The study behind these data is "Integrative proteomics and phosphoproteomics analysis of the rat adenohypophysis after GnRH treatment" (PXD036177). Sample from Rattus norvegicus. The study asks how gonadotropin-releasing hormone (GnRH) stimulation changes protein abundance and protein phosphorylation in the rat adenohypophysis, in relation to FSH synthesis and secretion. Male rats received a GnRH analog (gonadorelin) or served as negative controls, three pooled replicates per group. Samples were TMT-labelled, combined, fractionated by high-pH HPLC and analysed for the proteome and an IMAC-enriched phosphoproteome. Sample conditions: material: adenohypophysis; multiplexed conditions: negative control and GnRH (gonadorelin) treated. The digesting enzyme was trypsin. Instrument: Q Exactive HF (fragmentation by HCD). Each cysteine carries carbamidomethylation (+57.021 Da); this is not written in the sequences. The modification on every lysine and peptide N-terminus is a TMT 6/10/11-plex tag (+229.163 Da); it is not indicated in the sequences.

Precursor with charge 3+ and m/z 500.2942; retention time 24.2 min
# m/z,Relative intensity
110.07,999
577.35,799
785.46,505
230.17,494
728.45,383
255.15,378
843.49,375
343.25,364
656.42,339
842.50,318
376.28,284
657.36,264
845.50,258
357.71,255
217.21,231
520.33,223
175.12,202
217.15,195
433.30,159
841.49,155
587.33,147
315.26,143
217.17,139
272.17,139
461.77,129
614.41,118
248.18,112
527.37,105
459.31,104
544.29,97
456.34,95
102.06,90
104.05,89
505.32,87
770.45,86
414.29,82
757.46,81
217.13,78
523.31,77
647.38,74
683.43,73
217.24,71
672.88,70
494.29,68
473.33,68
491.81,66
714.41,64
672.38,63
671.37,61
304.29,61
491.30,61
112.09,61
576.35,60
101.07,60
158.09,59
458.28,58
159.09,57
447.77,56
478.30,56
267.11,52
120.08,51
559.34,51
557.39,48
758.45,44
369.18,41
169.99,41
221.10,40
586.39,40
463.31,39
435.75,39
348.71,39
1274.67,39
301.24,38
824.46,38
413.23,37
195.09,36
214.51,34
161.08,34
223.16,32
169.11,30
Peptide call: IALEEHGSGK - firm
PTMs: only the fixed ones; Formula: C60[13C]8H113N15[15N]2O20; Theoretical neutral mass: 1497.8557 Da; Precursor error: +3.4 ppm; Intensity explained: 50%; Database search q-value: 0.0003; Observed mass: 1497.861 Da
Ions assigned:
- y1+, 376.28
- y2+, 433.30
- y2++, 217.15
- y3+, 520.33
- y4+, 577.35
- y5+, 714.41
- y5++, 357.71
- b1+, 343.25
- b2+, 414.29
- b3+, 527.37
- b4+, 656.42
- b5+, 785.46
- b6++, 461.77
- y4-H2O+, 559.34
- y5-H2O++, 348.71
- y6-H2O++, 413.23
- a1+, 315.26
- a5+, 757.46
- precursor-H2O+++, 494.29
- int. HG, 195.09
- int. EH, 267.11
- immonium E, 102.06
- immonium H, 110.07
- cleaved tag, 230.17